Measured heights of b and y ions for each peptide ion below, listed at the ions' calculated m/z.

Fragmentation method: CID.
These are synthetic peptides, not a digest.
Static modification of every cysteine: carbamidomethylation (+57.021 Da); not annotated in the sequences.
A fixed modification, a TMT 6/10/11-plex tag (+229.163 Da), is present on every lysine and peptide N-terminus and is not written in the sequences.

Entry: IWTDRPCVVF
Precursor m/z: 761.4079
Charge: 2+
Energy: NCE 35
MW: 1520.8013
mass/charge|INTENSITY|ion
343.254|0.28|b1
451.258|0.08|b5(2+)
497.245|0.01|y8(2+)
499.785|0.02|b6(2+)
529.334|0.09|b2
579.800|0.21|b7(2+)
590.284|0.03|y9(2+)
621.307|0.17|y5
629.334|0.53|b8(2+)
630.381|0.19|b3
678.868|1.00|b9(2+)
745.408|0.88|b4
777.408|0.64|y6
892.435|0.08|y7
901.509|0.18|b5
993.482|0.19|y8
1158.593|0.01|b7
1179.562|0.57|y9
1257.661|0.05|b8
1356.730|0.01|b9
//

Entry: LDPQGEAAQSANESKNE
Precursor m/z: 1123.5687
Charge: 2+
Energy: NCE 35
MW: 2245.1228
mass/charge|INTENSITY|ion
343.254|0.02|b1
458.281|1.00|b2
555.334|0.01|b3
618.307|0.01|y9(2+)
619.361|0.07|y3
683.393|0.06|b4
706.393|0.17|y4
740.414|0.07|b5
753.865|0.01|y12(2+)
835.436|0.12|y5
846.405|0.02|y14(2+)
869.457|0.29|b6
894.932|0.26|y15(2+)
940.494|0.13|b7
949.479|0.21|y6
952.445|0.08|y16(2+)
993.021|0.12|b15(2+)
1011.531|0.11|b8
1020.516|0.12|y7
1050.042|0.11|b16(2+)
1107.548|0.38|y8
1139.589|0.08|b9
1226.621|0.03|b10
1235.607|0.06|y9
1297.659|0.06|b11
1306.644|0.12|y10
1377.681|0.12|y11
1411.702|0.03|b12
1506.723|0.03|y12
1540.744|0.03|b13
1563.745|0.08|y13
1788.856|0.76|y15
1903.883|0.01|y16
//

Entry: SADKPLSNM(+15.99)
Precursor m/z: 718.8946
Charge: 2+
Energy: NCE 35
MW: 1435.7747
mass/charge|INTENSITY|ion
317.202|0.04|b1
367.128|0.02|y3
388.239|0.04|b2
430.766|0.09|b4(2+)
479.292|0.02|b5(2+)
503.266|1.00|b3
535.834|0.22|b6(2+)
577.265|0.12|y5
579.350|0.14|b7(2+)
636.372|0.32|b8(2+)
860.524|0.18|b4
934.523|0.56|y6
1049.550|0.02|y7
1070.661|0.04|b6
1120.587|0.03|y8
1157.693|0.01|b7
//

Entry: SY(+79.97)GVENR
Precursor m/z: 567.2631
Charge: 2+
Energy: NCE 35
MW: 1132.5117
mass/charge|INTENSITY|ion
175.119|0.09|y1
289.162|0.61|y2
317.202|0.03|b1
418.204|0.10|y3
517.273|0.02|y4
574.294|0.03|y5
617.253|0.05|b3
716.322|0.32|b4
817.324|0.08|y6
845.364|1.00|b5
959.407|0.26|b6
//

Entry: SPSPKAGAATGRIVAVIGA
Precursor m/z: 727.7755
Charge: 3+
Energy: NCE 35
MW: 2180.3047
mass/charge|INTENSITY|ion
260.160|0.02|y3
317.202|0.17|b1
478.798|0.15|y10(2+)
501.287|0.04|b3
513.821|0.26|b6(2+)
542.332|0.09|b7(2+)
578.346|0.23|y13(2+)
598.340|0.06|b4
613.864|0.17|y14(2+)
663.893|0.09|b10(2+)
692.403|0.15|b11(2+)
770.454|0.06|b12(2+)
798.520|0.06|y8
826.996|0.02|b13(2+)
841.020|0.32|y16(2+)
855.541|0.06|y9
876.530|0.19|b14(2+)
884.536|0.09|y17(2+)
912.049|0.74|b15(2+)
933.062|0.94|y18(2+)
956.589|0.06|y10
961.583|1.00|b16(2+)
1018.125|0.19|b17(2+)
1027.626|0.11|y11
1098.663|0.04|y12
1155.684|0.11|y13
1226.722|0.06|y14
//

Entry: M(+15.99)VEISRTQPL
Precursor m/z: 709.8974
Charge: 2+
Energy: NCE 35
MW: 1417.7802
mass/charge|INTENSITY|ion
229.155|0.14|y2
357.213|0.02|y3
377.206|0.14|b1
407.743|0.01|y7(2+)
458.261|0.10|y4
472.264|0.05|y8(2+)
476.274|0.05|b2
481.271|0.11|b6(2+)
521.798|0.18|y9(2+)
531.794|0.04|b7(2+)
595.824|0.38|b8(2+)
605.317|0.16|b3
614.362|0.16|y5
644.350|1.00|b9(2+)
718.401|0.06|b4
805.433|0.05|b5
814.478|0.26|y7
943.521|0.15|y8
961.534|0.03|b6
1042.589|0.27|y9
1062.582|0.01|b7
1190.640|0.15|b8
//

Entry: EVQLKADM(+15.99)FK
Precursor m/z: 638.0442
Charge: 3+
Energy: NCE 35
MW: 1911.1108
mass/charge|INTENSITY|ion
359.213|0.08|b1
376.276|0.05|y1
458.281|0.04|b2
523.344|0.04|y2
528.845|0.14|b5(2+)
564.363|0.19|b6(2+)
586.340|0.09|b3
607.354|0.22|y6(2+)
621.877|1.00|b7(2+)
663.896|0.01|y7(2+)
670.380|0.32|y3
695.394|0.06|b8(2+)
699.424|0.04|b4
727.926|0.05|y8(2+)
768.928|0.04|b9(2+)
777.460|0.05|y9(2+)
785.406|0.05|y4
856.444|0.04|y5
//

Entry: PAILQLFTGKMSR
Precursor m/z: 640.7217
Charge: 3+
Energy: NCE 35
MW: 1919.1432
mass/charge|INTENSITY|ion
262.151|0.04|y2
327.223|0.04|b1
375.728|0.06|y4(2+)
393.191|0.09|y3
398.260|0.30|b2
404.239|0.06|y5(2+)
454.763|0.19|y6(2+)
511.344|0.70|b3
528.297|0.30|y7(2+)
584.839|0.40|y8(2+)
624.428|0.62|b4
648.868|0.06|y9(2+)
705.410|0.47|y10(2+)
750.449|0.17|y4
752.487|0.79|b5
761.952|0.26|y11(2+)
764.487|0.47|b10(2+)
797.471|0.43|y12(2+)
807.471|0.26|y5
830.007|0.13|b11(2+)
865.571|0.55|b6
873.523|1.00|b12(2+)
908.518|0.30|y6
1012.639|0.11|b7
1055.587|0.28|y7
1113.687|0.04|b8
1168.671|0.15|y8
1170.708|0.04|b9
1296.730|0.13|y9
1409.814|0.09|y10
//

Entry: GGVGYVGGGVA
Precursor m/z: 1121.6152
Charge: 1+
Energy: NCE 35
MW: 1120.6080
mass/charge|INTENSITY|ion
344.213|0.07|b2
443.282|0.24|b3
459.256|0.02|y6
500.303|0.40|b4
622.320|0.02|y7
663.366|1.00|b5
679.341|0.03|y8
762.435|0.90|b6
778.409|0.01|y9
819.456|0.49|b7
835.431|0.06|y10
876.478|0.35|b8
933.499|0.90|b9
1032.568|0.99|b10
//